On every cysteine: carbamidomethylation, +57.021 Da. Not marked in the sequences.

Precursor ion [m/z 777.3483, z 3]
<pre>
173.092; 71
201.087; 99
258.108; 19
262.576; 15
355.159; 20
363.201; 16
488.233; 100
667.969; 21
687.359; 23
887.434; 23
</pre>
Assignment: AEEPAADAEGGSGTAEAEAKPEDK
ID confidence: 0.60
Interpreted peaks: 173.092: a2, 201.087: b2, 258.108: int. AAD, 355.159: int. PAAD, 488.233: y4, 687.359: y6, 887.434: y8

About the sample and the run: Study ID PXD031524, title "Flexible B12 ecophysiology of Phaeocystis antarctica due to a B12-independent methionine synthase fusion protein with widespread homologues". In terms of species, the sample is from Phaeocystis antarctica. Peptides were generated by digestion with trypsin. Instrument for these spectra: Q Exactive.